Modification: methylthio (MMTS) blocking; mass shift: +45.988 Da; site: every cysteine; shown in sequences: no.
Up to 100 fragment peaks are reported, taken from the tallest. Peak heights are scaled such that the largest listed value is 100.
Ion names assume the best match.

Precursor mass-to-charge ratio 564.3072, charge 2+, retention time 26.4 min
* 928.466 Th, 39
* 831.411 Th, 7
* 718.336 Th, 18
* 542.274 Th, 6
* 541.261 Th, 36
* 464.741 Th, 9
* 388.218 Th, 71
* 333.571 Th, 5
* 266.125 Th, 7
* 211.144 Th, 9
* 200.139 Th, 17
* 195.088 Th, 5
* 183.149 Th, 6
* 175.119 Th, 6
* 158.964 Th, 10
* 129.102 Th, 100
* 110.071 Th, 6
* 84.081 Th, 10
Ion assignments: y4 = 388.218, y7 +SQD = 718.336, y8 +L = 831.411, y9 +P = 928.466, y9(2+) = 464.741, b2 +AK = 200.139, y1-H2O = 129.102, internal PL-CO = 183.149, internal PL = 211.144, internal PLSQD = 541.261, imm(K-NH3) = 84.081
First choice: AKPLSQDPGSK 90%
Mods: none | Bond coverage: 4 of 10 | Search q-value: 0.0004 | Protein's organism: Saccharomyces cerevisiae | Measured neutral mass: 1126.600 Da

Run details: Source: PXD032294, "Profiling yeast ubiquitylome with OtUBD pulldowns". The material is from Saccharomyces cerevisiae. Sample details: material: whole cell lysate, affinity pulldown eluate; medium: YPD; time: mid-exponential phase. Proteolysis: trypsin. Mass spectrometer: Q Exactive.